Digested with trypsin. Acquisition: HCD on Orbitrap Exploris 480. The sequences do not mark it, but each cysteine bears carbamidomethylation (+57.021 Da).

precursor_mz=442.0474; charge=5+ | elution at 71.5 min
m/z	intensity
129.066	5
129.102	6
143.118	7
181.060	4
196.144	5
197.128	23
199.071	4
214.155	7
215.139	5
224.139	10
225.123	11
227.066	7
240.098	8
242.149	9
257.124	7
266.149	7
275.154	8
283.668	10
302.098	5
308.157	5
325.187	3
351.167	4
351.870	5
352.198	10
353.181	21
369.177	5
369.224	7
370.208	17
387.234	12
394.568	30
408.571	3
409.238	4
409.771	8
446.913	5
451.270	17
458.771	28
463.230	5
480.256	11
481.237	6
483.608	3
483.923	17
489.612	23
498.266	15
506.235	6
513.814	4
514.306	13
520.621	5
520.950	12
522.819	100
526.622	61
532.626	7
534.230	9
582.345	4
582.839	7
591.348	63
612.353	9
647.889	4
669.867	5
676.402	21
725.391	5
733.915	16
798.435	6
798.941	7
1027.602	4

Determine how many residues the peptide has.
Residue count: 18.

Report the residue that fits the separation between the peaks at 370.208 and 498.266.
Difference 128.058, in line with glutamine (Q) (residue mass 128.059).

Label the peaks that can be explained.
y6++ 409.771; y8++ +PE 522.819; y9++ +H 591.348; y9+++ 394.568; y10++ +I 647.889; y11++ +G 676.402; y11+++ 451.270; y12++ +D 733.915; y12+++ 489.612; y13++ +E 798.435; y13+++ 532.626; b2+ +QL 242.149; b3+ +Q 370.208; b4+ +Q 498.266; y1-H2O+ 129.102; y8-NH3+ 1027.602; y8-H2O++ 513.814; y8-NH3++ 514.306; y9-H2O++ 582.345; y9-NH3++ 582.839; b2-H2O+ 224.139; b2-NH3+ 225.123; b3-H2O+ 352.198; b3-NH3+ 353.181; b4-H2O+ 480.256; b4-NH3+ 481.237; a2+ 214.155; internal QQ 257.124; internal EDG 302.098; y13++ isotope 798.941

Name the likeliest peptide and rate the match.
- QLQQLEDGIHPEFLRRVK (99%)

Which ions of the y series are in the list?
y6, y8, y9, y10, y11, y12 and y13.

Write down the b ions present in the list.
b2, b3 and b4.

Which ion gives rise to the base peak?
The peak at m/z 522.819 is assigned to y8++, which represents the last 8 residues (PEFLRRVK), charge 2+.